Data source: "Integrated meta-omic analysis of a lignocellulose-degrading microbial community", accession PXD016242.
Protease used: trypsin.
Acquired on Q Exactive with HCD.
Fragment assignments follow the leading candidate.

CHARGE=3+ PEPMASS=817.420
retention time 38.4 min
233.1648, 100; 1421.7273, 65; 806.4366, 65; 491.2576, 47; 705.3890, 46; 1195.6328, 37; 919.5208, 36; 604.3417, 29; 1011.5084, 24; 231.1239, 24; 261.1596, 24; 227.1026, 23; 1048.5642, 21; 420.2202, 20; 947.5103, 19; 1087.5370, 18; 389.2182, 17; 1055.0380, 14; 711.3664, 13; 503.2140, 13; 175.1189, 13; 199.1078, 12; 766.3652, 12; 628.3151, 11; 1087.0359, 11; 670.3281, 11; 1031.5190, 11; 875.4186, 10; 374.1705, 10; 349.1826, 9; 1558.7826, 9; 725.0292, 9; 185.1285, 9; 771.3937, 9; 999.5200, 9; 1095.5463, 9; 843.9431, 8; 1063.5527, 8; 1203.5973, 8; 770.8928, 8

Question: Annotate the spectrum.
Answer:
y1 175.1189
y3 349.1826
y4 420.2202
y5 491.2576
y6 604.3417
y7 705.3890
y8 806.4366
y9 919.5208
y10 1048.5642
y11 1195.6328
y13 1421.7273
y13++ 711.3664
y14 1558.7826
y15++ 843.9431
y18++ 1031.5190
y19++ 1095.5463
b2 261.1596
b3 389.2182
b10++ 628.3151
b12++ 766.3652
y14-H2O++ 770.8928
y18-CH4SO++ 999.5200
y19-CH4SO++ 1063.5527
y19-NH3++ 1087.0359
b8-H2O 1011.5084
a2 233.1648
int(LA) 185.1285
int(PE-CO) 199.1078
int(PE) 227.1026
int(PEF) 374.1705
int(PEFE) 503.2140
y14-H2O++ isotope 771.3937
y19-NH3++ isotope 1087.5370

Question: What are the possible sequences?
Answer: FIQM(+15.99)LDKHPEFELTTLAASSR - 0.99